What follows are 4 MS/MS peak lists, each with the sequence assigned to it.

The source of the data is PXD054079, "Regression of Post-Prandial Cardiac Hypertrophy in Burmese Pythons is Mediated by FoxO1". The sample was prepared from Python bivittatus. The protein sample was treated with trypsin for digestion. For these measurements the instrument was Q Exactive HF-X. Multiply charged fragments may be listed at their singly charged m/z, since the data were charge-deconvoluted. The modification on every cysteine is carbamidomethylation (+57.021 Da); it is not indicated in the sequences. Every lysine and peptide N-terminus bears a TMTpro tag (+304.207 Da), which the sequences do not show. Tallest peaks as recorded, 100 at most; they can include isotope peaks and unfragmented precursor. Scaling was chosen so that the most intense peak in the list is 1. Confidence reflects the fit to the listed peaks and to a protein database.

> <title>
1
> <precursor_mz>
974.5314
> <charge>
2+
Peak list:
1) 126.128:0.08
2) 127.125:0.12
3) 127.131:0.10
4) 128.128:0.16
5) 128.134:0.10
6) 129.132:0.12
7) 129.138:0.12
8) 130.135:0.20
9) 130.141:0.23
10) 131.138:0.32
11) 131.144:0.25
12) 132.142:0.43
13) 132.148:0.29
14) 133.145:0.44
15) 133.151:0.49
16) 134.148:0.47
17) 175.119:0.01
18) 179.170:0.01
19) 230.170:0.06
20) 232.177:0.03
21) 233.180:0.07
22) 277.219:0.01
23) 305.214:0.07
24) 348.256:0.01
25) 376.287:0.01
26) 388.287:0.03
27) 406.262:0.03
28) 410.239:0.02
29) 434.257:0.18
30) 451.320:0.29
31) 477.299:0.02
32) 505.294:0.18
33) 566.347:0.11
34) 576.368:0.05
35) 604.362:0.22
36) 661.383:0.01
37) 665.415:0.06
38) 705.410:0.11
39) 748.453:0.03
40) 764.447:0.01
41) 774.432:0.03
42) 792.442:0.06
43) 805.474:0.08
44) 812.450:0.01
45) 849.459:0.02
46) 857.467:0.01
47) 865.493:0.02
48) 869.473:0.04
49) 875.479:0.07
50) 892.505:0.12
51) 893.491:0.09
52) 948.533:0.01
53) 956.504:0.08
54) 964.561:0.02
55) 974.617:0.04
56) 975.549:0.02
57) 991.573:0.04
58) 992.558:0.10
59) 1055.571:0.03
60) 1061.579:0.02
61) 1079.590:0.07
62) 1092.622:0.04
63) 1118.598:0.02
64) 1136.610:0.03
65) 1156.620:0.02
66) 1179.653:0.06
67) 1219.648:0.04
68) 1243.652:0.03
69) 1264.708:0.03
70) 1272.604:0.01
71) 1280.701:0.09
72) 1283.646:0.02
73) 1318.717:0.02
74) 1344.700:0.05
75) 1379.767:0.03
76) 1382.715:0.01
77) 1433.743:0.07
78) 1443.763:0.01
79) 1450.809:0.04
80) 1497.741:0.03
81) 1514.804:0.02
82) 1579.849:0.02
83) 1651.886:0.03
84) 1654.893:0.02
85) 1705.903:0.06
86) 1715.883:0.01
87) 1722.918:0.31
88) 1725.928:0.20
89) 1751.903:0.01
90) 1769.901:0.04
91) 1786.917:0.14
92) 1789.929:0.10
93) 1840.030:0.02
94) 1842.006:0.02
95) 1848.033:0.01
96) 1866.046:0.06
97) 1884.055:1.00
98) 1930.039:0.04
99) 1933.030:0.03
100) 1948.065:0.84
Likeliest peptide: EAVTSTVSGM(+15.99)VDK
Confidence: 99%
Monoisotopic mass: 1947.0480 Da
Ion assignments: 126.128 (tag reporter); 127.125 (tag reporter); 127.131 (tag reporter); 128.128 (tag reporter); 128.134 (tag reporter); 129.132 (tag reporter); 129.138 (tag reporter); 130.135 (tag reporter); 130.141 (tag reporter); 131.138 (tag reporter); 131.144 (tag reporter); 132.142 (tag reporter); 132.148 (tag reporter); 133.145 (tag reporter); 133.151 (tag reporter); 134.148 (tag reporter); 305.214 (whole tag); 406.262 (a1+); 434.257 (b1+); 451.320 (y1+); 477.299 (a2+); 505.294 (b2+); 566.347 (y2+); 576.368 (a3+); 604.362 (b3+); 665.415 (y3+); 705.410 (b4+); 748.453 (y4-CH4SO+); 764.447 (a5+); 774.432 (b5-H2O+); 792.442 (b5+); 805.474 (y5-CH4SO+); 812.450 (y4+); 865.493 (a6+); 869.473 (y5+); 875.479 (b6-H2O+); 892.505 (y6-CH4SO+); 893.491 (b6+); 956.504 (y6+); 964.561 (a7+); 991.573 (y7-CH4SO+); 992.558 (b7+); 1055.571 (y7+); 1061.579 (b8-H2O+); 1079.590 (b8+); 1092.622 (y8-CH4SO+); 1118.598 (b9-H2O+); 1136.610 (b9+); 1156.620 (y8+); 1179.653 (y9-CH4SO+); 1219.648 (b10-CH4SO+); 1243.652 (y9+); 1280.701 (y10-CH4SO+); 1283.646 (b10+); 1318.717 (b11-CH4SO+); 1344.700 (y10+); 1379.767 (y11-CH4SO+); 1382.715 (b11+); 1433.743 (b12-CH4SO+); 1443.763 (y11+); 1450.809 (y12-CH4SO+); 1497.741 (b12+); 1514.804 (y12+); 1948.065 (p+)

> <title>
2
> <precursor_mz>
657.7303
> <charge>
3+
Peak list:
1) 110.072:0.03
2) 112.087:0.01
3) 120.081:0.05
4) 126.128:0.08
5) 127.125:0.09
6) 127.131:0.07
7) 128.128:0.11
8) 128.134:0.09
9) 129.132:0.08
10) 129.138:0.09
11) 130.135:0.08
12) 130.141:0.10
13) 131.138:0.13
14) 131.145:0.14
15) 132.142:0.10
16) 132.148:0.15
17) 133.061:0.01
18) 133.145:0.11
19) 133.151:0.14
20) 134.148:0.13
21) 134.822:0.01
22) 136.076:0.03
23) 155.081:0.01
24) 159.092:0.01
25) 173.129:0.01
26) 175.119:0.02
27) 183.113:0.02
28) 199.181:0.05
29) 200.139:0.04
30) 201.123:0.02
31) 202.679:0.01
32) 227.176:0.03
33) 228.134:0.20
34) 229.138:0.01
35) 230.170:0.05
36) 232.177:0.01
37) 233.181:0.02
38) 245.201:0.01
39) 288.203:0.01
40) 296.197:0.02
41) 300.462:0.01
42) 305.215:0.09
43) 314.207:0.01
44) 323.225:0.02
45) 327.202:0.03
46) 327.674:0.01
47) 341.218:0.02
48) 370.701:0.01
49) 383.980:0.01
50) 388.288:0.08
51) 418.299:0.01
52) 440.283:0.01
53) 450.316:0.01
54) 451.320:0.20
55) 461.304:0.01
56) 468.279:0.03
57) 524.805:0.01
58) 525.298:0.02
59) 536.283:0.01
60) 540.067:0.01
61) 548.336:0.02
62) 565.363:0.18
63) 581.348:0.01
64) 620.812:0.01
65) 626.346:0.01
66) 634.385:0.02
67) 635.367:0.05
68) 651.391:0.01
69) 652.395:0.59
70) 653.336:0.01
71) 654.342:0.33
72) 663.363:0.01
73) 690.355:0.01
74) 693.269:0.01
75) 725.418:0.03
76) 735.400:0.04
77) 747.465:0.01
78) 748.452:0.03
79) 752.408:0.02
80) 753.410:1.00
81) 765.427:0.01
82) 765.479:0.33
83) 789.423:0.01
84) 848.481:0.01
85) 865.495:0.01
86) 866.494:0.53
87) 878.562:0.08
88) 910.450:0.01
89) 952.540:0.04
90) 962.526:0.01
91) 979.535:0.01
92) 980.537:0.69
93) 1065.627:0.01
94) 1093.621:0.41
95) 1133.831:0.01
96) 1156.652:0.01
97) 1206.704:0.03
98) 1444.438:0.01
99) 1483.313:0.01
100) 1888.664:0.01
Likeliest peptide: YGEVLNLLISNK
Confidence: 99%
Monoisotopic mass: 1970.1698 Da
Ion assignments: 126.128 (tag reporter); 127.125 (tag reporter); 127.131 (tag reporter); 128.128 (tag reporter); 128.134 (tag reporter); 129.132 (tag reporter); 129.138 (tag reporter); 130.135 (tag reporter); 130.141 (tag reporter); 131.138 (tag reporter); 131.145 (tag reporter); 132.142 (tag reporter); 132.148 (tag reporter); 133.145 (tag reporter); 133.151 (tag reporter); 134.148 (tag reporter); 136.076 (imm Y); 173.129 (int. IS-CO); 183.113 (int. IS-H2O); 199.181 (int. LL-CO); 200.139 (int. LN-CO); 201.123 (int. IS); 227.176 (int. LL); 228.134 (int. LN); 229.138 (int. LN isotope); 296.197 (int. LIS-H2O); 305.215 (whole tag); 314.207 (int. LIS); 327.202 (int. VLN); 341.218 (int. LNL); 440.283 (a1+); 451.320 (y1+); 468.279 (b1+); 525.298 (b2+); 548.336 (y2-NH3+); 565.363 (y2+); 626.346 (a3+); 634.385 (y3-H2O+); 635.367 (y3-NH3+); 652.395 (y3+); 654.342 (b3+); 725.418 (a4+); 735.400 (b4-H2O+); 747.465 (y4-H2O+); 748.452 (y4-NH3+); 753.410 (b4+); 765.479 (y4+); 848.481 (b5-H2O+); 866.494 (b5+); 878.562 (y5+); 952.540 (a6+); 962.526 (b6-H2O+); 980.537 (b6+); 1065.627 (a7+); 1093.621 (b7+); 1206.704 (b8+)

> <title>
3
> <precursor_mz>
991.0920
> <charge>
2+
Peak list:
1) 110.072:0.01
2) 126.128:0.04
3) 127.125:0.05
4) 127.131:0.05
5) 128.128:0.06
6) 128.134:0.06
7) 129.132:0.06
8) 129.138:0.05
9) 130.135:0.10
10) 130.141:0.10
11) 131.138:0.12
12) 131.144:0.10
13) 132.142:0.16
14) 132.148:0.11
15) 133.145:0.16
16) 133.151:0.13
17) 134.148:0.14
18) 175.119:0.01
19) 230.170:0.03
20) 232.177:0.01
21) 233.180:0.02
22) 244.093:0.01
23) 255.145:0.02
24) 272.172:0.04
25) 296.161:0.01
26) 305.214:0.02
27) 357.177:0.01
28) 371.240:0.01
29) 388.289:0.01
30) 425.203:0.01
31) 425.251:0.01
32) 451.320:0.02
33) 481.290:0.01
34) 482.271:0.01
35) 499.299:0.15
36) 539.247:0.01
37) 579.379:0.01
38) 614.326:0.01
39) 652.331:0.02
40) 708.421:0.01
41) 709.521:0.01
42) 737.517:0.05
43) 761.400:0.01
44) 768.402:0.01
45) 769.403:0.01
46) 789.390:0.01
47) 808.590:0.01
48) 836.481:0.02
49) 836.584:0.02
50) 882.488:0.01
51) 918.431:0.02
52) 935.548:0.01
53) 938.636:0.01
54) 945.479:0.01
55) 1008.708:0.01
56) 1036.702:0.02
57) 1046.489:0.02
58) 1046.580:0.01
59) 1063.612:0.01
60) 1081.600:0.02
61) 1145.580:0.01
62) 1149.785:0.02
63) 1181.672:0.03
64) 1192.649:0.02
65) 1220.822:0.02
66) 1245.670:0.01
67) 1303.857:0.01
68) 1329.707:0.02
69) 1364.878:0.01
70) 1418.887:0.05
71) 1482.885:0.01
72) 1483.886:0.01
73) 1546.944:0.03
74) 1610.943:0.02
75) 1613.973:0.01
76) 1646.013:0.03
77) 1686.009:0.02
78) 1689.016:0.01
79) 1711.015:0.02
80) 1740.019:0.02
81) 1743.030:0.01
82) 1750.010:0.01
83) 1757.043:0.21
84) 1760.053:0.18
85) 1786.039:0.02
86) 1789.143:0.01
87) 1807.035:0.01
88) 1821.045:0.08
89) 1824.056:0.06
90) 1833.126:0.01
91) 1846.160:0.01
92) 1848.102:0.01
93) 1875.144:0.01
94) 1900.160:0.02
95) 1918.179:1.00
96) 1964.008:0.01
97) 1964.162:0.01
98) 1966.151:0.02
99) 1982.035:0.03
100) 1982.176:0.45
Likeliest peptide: KVTVLAM(+15.99)DQVPR
Confidence: 90%
Monoisotopic mass: 1980.1687 Da
Ion assignments: 126.128 (tag reporter); 127.125 (tag reporter); 127.131 (tag reporter); 128.128 (tag reporter); 128.134 (tag reporter); 129.132 (tag reporter); 129.138 (tag reporter); 130.135 (tag reporter); 130.141 (tag reporter); 131.138 (tag reporter); 131.144 (tag reporter); 132.142 (tag reporter); 132.148 (tag reporter); 133.145 (tag reporter); 133.151 (tag reporter); 134.148 (tag reporter); 175.119 (y1+); 255.145 (y2-NH3+); 272.172 (y2+); 305.214 (whole tag); 371.240 (y3+); 481.290 (y4-H2O+); 482.271 (y4-NH3+); 499.299 (y4+); 614.326 (y5+); 709.521 (a1+); 737.517 (b1+); 768.402 (y7-CH4SO+); 769.403 (y7-CH4SO+ isotope); 808.590 (a2+); 836.584 (b2+); 945.479 (y8+); 1008.708 (a4+); 1036.702 (b4+); 1081.600 (y10-CH4SO+); 1149.785 (b5+); 1220.822 (b6+); 1303.857 (b7-CH4SO+); 1418.887 (b8-CH4SO+); 1482.885 (b8+); 1483.886 (b8+ isotope); 1546.944 (b9-CH4SO+); 1610.943 (b9+); 1646.013 (b10-CH4SO+)

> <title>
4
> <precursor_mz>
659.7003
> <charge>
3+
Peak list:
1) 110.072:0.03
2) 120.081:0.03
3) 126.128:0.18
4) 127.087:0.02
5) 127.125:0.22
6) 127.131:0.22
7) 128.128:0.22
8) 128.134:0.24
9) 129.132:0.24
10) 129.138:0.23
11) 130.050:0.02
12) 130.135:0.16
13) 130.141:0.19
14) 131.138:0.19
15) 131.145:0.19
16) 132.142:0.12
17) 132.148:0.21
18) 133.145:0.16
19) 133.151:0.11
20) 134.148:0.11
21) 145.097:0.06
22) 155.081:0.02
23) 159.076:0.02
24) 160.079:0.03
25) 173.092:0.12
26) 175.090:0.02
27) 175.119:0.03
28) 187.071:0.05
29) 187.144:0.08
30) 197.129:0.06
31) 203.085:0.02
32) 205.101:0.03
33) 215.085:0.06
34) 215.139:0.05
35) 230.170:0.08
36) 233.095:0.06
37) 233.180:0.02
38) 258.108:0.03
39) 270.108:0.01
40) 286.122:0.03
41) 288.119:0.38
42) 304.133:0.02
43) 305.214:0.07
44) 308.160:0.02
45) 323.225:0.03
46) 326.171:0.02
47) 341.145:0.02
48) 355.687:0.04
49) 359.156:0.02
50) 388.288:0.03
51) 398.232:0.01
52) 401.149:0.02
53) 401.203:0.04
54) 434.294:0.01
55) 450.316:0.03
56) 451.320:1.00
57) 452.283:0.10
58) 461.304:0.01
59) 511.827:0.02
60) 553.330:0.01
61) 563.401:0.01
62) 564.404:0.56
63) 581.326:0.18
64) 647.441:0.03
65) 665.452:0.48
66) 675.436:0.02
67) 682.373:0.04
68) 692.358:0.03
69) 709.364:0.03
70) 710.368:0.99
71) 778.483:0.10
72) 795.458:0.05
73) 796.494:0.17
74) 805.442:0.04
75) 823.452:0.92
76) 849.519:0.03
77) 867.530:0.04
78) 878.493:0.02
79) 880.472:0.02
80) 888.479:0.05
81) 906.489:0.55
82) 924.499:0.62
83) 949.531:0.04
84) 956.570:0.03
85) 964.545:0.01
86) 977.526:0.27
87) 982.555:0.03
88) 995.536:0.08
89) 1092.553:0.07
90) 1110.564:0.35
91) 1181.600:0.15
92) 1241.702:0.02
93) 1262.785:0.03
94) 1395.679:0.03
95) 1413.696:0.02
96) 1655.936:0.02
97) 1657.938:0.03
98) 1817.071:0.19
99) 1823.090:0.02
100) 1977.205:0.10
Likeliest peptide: FEEITADAMTLK
Confidence: 99%
Monoisotopic mass: 1976.0786 Da
Ion assignments: 120.081 (imm F); 126.128 (tag reporter); 127.125 (tag reporter); 127.131 (tag reporter); 128.128 (tag reporter); 128.134 (tag reporter); 129.132 (tag reporter); 129.138 (tag reporter); 130.135 (tag reporter); 130.141 (tag reporter); 131.138 (tag reporter); 131.145 (tag reporter); 132.142 (tag reporter); 132.148 (tag reporter); 133.145 (tag reporter); 133.151 (tag reporter); 134.148 (tag reporter); 145.097 (int. TA-CO); 155.081 (int. TA-H2O); 159.076 (int. AD-CO); 173.092 (int. TA); 175.090 (int. AM-CO); 187.071 (int. AD); 187.144 (int. IT-CO); 197.129 (int. IT-H2O); 203.085 (int. AM); 205.101 (int. MT-CO); 215.085 (int. MT-H2O); 215.139 (int. IT); 233.095 (int. MT); 258.108 (int. ADA); 270.108 (int. TAD-H2O); 286.122 (int. AMT-H2O); 288.119 (int. TAD); 304.133 (int. AMT); 305.214 (whole tag); 359.156 (int. TADA); 401.203 (int. ITAD); 434.294 (y1-NH3+); 451.320 (y1+); 452.283 (b1+); 553.330 (a2+); 564.404 (y2+); 581.326 (b2+); 647.441 (y3-H2O+); 665.452 (y3+); 682.373 (a3+); 692.358 (b3-H2O+); 710.368 (b3+); 778.483 (y4-H2O+); 795.458 (a4+); 796.494 (y4+); 805.442 (b4-H2O+); 823.452 (b4+); 849.519 (y5-H2O+); 867.530 (y5+); 906.489 (b5-H2O+); 924.499 (b5+); 964.545 (y6-H2O+); 977.526 (b6-H2O+); 982.555 (y6+); 995.536 (b6+); 1092.553 (b7-H2O+); 1110.564 (b7+); 1181.600 (b8+); 1395.679 (b10-H2O+); 1413.696 (b10+)